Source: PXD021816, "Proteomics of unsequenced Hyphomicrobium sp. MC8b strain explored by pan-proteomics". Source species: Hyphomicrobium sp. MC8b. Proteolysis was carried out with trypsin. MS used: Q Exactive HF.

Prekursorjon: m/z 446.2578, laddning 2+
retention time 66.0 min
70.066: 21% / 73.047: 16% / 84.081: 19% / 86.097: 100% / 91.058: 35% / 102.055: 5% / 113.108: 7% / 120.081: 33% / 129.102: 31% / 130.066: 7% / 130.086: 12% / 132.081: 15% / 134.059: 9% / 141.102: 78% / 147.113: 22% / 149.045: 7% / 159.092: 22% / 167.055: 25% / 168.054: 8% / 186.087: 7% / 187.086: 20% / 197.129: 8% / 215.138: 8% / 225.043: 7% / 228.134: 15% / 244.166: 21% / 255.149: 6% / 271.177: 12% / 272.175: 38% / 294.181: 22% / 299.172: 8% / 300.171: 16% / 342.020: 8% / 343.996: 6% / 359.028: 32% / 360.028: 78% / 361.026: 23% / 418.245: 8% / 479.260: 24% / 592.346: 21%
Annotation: 147.113 y1 +K, 294.181 y2 +F, 479.260 y5 +GGA, 592.346 y6 +L, 300.171 b2 +LW, 129.102 y1-H2O, 130.086 y1-NH3, 272.175 a2, 186.087 int. GGA, 228.134 int. LGG, 299.172 int. LGGA, 84.081 K-NH3 immonium, 86.097 L/I immonium, 120.081 F immonium, 159.092 W immonium
Likeliest peptide: LWLGGAFK
Confidence: firm
Elemental formula: C45H66N10O9
Calculated monoisotopic mass: 890.5014 Da
Mass error: -0.4 ppm
Observed mass: 890.501 Da
Order not shown by the fragments: L1-W2, G4-A6